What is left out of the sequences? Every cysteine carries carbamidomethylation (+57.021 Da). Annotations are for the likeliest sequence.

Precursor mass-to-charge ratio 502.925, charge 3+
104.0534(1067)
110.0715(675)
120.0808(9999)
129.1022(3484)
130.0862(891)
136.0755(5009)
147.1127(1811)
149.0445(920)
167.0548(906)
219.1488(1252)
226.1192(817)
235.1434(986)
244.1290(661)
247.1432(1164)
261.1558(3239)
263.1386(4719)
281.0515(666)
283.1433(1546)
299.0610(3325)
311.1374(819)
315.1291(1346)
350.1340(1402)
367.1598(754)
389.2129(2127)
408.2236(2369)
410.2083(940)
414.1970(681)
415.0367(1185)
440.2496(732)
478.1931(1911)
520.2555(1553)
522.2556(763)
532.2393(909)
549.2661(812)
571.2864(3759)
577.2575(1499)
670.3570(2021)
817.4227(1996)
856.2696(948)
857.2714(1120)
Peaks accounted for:
mz,ion
120.0808,immonium F
129.1022,y1-18
130.0862,y1-17
136.0755,immonium Y
147.1127,y1
219.1488,int FV-28
235.1434,int VY-28
244.1290,y2-17
247.1432,int FV
261.1558,y2
263.1386,int VY
283.1433,int YF-28
311.1374,int YF
315.1291,int GEQ
350.1340,b3
408.2236,y3
410.2083,int FVY
414.1970,int GEQV
478.1931,b4
549.2661,a5
571.2864,y4
577.2575,b5
670.3570,y5
817.4227,y6
Rank 1: YGEQVLFVYFNK (very high, 99%)
Monoisotopic mass: 1505.7555 Da; Matched intensity: 75%; Bond coverage: 9 of 11; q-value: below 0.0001; From protein: Sideroflexin-2 (Sfxn2, Q925N2); Taxon: Mus musculus; Order not shown by the fragments: Y1-E3

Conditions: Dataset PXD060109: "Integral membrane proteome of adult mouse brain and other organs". The biological source of the sample is Mus musculus. Experimental condition: genotype: wild type; material: lung; extract: integral membrane fraction (carbonate-extracted); time: adult. Digestion: trypsin.